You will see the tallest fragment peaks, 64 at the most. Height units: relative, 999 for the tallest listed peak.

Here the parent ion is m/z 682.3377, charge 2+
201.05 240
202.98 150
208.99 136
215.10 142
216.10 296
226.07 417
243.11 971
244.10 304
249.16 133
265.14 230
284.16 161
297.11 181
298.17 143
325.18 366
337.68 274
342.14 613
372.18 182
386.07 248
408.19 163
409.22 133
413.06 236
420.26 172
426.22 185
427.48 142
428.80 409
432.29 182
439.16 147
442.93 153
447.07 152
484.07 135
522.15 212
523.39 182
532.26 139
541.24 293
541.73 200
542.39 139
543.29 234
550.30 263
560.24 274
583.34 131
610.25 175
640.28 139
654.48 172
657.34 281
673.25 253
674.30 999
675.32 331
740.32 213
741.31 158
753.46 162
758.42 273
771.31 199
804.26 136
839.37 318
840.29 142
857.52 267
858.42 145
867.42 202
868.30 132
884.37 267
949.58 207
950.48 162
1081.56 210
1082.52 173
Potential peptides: {"NQVAM[Oxidation]NPINTVF": "confident, 99%"}
Molecular formula: C59H94N16O19S | Calculated mass: 1362.6602 Da | Precursor mass error: +0.5 ppm | Intensity explained: 40% | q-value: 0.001 | Protein match: Heat shock 70 kDa protein 3 (HSP70-3, O65719) | Protein positions: 60-71 | Precursor neutral mass: 1362.661 Da | Cleavage: one end was not made by the enzyme | Order taken from the database: N1-Q2, N9-T10, V11-F12
Marked peaks: 215.10 [a2], 226.07 [b2-NH3], 243.11 [b2], 265.14 [y2], 325.18 [b3-NH3], 342.14 [b3], 413.06 [b4], 532.26 [a5], 543.29 [b5-NH3], 560.24 [b5], 674.30 [b6], 675.32 [b6 13C], 771.31 [b7], 804.26 [y7], 867.42 [b8-NH3], 868.30 [b8-NH3 13C], 884.37 [b8], 1081.56 [b10-H2O]

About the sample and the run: The sample under study is from Arabidopsis thaliana. The sample: genotype: DCS5 overexpression (YFP tag); treatment: immunoprecipitation bait DCS5 (YFP tag). Cleavage enzyme: trypsin. Peptides were fragmented with HCD and the spectra were recorded on Orbitrap Fusion. Fragment masses are of low resolution, good to about 0.5 m/z.